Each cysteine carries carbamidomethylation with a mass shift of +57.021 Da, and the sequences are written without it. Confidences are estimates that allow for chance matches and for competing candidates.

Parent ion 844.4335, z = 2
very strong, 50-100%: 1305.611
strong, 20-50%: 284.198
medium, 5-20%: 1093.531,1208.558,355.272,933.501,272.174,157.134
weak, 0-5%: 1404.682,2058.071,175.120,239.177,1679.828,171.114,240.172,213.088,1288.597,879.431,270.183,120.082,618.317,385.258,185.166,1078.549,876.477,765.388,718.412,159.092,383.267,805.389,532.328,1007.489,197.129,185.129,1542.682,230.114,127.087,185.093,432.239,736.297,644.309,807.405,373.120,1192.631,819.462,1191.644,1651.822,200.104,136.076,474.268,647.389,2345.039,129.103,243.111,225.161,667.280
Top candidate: LGLVPDCGGTWFLPR
Confidence: 0.99
Next best: none
PTMs: only the fixed ones | Theoretical neutral mass: 1686.8552 Da | Precursor error: -1.6 ppm | Cleavages seen: 13 of 14 | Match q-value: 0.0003 | Precursor neutral mass: 1686.852 Da
Identified fragments:
y11	1305.611
b3	284.198
y9	1093.531
y10	1208.558
a4	355.272
y8	933.501
y2	272.174
y12	1404.682
y1	175.120
b2	171.114
int. PD	213.088
y11-NH3	1288.597
int. GLV	270.183
Imm-F	120.082
y3	385.258
y7	876.477
y5	718.412
Imm-W	159.092
b4	383.267
y4	532.328
int. VP	197.129
int. PD-CO	185.093
y11-H2O++	644.309
int. PDC	373.120
y6	819.462

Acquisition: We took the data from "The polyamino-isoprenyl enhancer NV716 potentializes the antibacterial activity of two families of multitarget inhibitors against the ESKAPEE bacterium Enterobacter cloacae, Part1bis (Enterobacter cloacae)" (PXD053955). The biological material was derived from Enterobacter cloacae. Recorded for this sample: strain: ATCC 23355; material: cell lysate; extract: streptavidin enrichment of click-labelled proteins. Protease: trypsin. MS instrument: Q Exactive Plus. Where isotope peaks gave a fragment's charge, it was converted to its singly charged m/z.